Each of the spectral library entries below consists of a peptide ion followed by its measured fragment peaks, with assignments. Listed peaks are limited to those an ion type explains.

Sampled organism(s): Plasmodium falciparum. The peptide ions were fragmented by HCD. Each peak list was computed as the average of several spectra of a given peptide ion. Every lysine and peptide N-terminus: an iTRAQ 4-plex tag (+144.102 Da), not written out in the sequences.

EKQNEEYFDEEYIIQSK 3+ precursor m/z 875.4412
136.076 172 imm. Y
145.108 99 tag ion
291.214 299 y1
378.246 559 y2
394.729 149 b4 2+
459.250 243 b5 2+
488.295 185 y3-H2O
489.278 432 y3-NH3
506.306 363 y3
515.260 84 b6-NH3 2+
523.771 935 b6 2+
596.794 75 b7-NH3 2+
605.303 674 b7 2+
619.389 999 y4
678.837 136 b8 2+
732.474 381 y5
736.351 530 b9 2+
788.452 65 b4
800.872 306 b10 2+
865.394 644 b11 2+
869.437 111 precursor-H2O 3+
895.537 266 y6
946.924 356 b12 2+
1024.581 92 y7
1046.533 89 b6
1209.597 70 b7
How sure: confident, 99%